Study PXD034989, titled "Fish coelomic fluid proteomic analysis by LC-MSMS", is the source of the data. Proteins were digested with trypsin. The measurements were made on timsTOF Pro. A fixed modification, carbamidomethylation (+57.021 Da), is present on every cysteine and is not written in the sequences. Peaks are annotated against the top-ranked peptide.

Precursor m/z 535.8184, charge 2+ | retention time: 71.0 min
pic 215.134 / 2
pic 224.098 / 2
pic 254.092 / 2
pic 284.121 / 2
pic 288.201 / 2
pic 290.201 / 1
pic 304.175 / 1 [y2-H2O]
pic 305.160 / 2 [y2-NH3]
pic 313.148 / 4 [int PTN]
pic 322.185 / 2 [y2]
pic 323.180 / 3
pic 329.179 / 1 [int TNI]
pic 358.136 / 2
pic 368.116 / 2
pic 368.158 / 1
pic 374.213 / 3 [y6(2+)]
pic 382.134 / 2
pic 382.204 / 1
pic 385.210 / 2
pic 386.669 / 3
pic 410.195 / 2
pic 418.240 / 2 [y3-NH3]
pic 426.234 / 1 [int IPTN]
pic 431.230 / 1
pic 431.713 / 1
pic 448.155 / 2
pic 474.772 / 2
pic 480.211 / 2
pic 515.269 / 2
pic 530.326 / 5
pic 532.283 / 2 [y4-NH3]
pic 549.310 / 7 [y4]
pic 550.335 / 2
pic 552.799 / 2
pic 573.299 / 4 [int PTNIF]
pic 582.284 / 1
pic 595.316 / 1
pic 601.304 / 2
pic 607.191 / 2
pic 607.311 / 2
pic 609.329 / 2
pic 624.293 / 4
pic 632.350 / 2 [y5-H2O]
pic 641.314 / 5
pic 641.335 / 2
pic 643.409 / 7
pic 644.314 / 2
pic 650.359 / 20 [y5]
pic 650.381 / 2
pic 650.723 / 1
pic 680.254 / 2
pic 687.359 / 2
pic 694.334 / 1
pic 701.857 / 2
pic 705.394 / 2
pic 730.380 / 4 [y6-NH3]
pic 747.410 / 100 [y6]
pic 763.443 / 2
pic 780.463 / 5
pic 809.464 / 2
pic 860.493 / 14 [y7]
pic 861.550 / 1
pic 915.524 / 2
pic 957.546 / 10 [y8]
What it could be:
1) IPIPTNIFR: 0.99
Modifications: none; Calculated mass: 1069.6284 Da; Error: -5.8 ppm; Share of listed intensity explained: 64%; Bonds covered: 6 of 8; Neutral mass: 1069.622 Da